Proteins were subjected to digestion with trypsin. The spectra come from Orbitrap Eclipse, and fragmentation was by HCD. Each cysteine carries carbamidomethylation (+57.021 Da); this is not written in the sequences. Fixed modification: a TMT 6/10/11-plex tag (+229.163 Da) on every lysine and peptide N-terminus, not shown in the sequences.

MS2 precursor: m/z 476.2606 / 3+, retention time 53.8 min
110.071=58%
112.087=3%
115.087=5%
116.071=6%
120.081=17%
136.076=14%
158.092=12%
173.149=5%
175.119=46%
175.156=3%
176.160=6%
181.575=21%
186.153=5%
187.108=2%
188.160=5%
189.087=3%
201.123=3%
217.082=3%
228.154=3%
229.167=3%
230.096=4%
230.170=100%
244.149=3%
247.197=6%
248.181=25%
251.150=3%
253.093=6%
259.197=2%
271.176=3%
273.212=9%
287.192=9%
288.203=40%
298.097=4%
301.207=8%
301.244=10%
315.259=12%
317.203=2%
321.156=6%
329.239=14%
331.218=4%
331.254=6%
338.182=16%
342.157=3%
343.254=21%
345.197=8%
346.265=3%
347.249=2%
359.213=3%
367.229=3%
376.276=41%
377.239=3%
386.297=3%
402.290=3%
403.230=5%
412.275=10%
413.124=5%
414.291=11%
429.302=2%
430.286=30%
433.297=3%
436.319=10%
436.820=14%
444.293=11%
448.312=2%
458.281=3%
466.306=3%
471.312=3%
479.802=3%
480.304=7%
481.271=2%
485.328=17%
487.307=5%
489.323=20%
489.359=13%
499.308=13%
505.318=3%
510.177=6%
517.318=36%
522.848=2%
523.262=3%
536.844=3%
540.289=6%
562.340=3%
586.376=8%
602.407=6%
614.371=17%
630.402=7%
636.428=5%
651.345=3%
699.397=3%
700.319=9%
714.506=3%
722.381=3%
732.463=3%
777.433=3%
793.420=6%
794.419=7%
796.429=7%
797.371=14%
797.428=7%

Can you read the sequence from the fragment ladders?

Precursor m/z 476.2606 at 3+ works out to 1425.760 Da neutral mass.

y ladder, starting at 19.018 for water plus a proton, read from the C-terminus:
y1 175.119: +156.101 = R
y2 288.203: +113.084 = L/I
y3 403.230: +115.027 = D
y4 540.289: +137.059 = H
y5 700.319: +160.030 = C(+57.02)
y6 797.371: +97.052 = P
Remainder from the last y ion to MH+: 629.40 = a gap of unknown composition

b series, reading in from the N-terminus, initial value a proton (1.007):
b1 343.254: +342.247 = L/I with the terminal +229.16
b2 430.286: +87.032 = S
b3 517.318: +87.032 = S
b4 630.402: +113.084 = L/I

The matched sequence, LSSIPCHDIR, has a theoretical mass of 1425.760 Da. Caveat: nothing in these steps tells L from I.

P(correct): 0.99
Labelled peaks: H immonium at 110.071; R-NH3 immonium at 112.087; y(1)-NH3 at 158.092; y(1) at 175.119; intact tag at 230.170; y(2)-NH3 at 271.176; y(2) at 288.203; a(1) at 315.259; b(1) at 343.254; a(2) at 402.290; y(3) at 403.230; b(2)-H2O at 412.275; internal CHD at 413.124; b(2) at 430.286; a(3) at 489.323; b(3)-H2O at 499.308; internal PCHD at 510.177; b(3) at 517.318; y(4)-NH3 at 523.262; y(4) at 540.289; a(4) at 602.407; b(4) at 630.402; y(5) at 700.319; y(6) at 797.371